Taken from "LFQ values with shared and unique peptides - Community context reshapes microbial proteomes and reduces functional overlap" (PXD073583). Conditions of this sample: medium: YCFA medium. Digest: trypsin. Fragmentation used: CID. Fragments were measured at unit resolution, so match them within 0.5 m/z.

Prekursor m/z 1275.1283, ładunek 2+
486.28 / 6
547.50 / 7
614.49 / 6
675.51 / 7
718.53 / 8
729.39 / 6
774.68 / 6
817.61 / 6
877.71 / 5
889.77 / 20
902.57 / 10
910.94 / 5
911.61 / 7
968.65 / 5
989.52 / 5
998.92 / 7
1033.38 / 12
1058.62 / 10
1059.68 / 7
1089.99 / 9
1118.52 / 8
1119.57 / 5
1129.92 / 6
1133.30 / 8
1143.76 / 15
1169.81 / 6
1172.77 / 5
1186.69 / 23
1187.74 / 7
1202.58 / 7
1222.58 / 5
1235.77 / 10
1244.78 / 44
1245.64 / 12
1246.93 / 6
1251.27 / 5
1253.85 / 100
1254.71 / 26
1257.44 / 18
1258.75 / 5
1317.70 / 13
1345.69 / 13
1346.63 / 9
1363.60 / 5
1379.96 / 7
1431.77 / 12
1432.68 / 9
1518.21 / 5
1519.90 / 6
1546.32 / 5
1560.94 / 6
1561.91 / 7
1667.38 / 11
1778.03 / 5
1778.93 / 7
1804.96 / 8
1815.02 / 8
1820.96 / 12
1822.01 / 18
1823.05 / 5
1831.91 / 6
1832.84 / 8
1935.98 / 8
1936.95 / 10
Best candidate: EIELEDPYENMGAQLVK[Carbamyl]EVATK
Match probability: 75%
Neutral mass: 2548.242 Da
Peak assignments: 547.50 -> y5+, 718.53 -> y6+, 817.61 -> y7+, 1058.62 -> y9+, 1186.69 -> y11+, 1317.70 -> y12+, 1431.77 -> y13+, 1560.94 -> y14+, 1820.96 -> y16+, 910.94 -> y16++, 1935.98 -> y17+, 968.65 -> y17++, 1033.38 -> y18++, 1089.99 -> y19++, 729.39 -> b6+, 989.52 -> b8+, 1118.52 -> b9+, 1363.60 -> b11+, 1831.91 -> b16+, 1345.69 -> b11-H2O+, 1059.68 -> y9+ isotope, 1119.57 -> b9+ isotope, 1187.74 -> y11+ isotope, 1346.63 -> b11-H2O+ isotope, 1432.68 -> y13+ isotope, 1561.91 -> y14+ isotope, 1832.84 -> b16+ isotope, 1936.95 -> y17+ isotope